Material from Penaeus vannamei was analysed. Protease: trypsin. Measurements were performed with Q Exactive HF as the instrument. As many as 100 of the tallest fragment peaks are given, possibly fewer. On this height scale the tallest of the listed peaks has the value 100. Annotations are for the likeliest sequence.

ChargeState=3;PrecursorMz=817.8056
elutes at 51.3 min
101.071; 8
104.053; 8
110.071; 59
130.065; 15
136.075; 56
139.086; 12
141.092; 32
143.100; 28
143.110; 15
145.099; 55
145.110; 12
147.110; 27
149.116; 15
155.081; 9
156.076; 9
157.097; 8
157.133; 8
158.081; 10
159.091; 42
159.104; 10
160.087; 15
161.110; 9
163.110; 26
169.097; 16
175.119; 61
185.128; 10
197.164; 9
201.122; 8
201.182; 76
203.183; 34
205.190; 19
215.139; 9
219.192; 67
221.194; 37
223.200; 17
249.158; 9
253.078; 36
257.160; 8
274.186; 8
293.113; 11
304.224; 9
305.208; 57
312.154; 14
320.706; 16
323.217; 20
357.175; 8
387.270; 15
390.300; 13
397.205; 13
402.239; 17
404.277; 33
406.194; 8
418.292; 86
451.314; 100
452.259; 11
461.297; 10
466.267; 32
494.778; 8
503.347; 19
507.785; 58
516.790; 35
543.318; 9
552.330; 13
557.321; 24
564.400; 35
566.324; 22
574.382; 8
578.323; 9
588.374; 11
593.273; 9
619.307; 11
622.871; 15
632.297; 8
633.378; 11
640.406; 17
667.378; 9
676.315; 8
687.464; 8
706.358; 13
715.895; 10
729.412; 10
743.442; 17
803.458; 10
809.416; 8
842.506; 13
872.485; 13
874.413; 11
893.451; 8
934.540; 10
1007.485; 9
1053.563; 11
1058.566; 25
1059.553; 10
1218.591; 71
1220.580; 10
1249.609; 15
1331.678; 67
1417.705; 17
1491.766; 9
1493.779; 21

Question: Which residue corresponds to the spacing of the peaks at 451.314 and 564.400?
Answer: The match is leucine or isoleucine (L/I): gap 113.086, residue mass 113.084.

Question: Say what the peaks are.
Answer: y1 +K(+304.21) at 451.31; y2 +L at 564.40; b1 +(+304.21)-V at 404.28; b2 +V at 503.35; b3 +H at 640.41; b3(2+) at 320.71; b4(2+) +Y at 402.24; b5(2+) +Q at 466.27; b6(2+) +T at 516.79; b7(2+) +V at 566.32; b8(2+) +L at 622.87; b10(2+) +AD at 715.90; y2-NH3(2+) at 274.19; b6-H2O(2+) at 507.79; b7-H2O(2+) at 557.32; internal ENL at 357.18; imm Q at 101.07; imm H at 110.07; imm Y at 136.08

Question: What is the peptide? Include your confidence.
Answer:
* (+304.21)-VVHYQTVLADTENLLK(+304.21): 99%

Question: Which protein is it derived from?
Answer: Putative ribosome-binding protein 1 isoform X4 (C7M84_002150, A0A3R7N799), residues 103 to 118.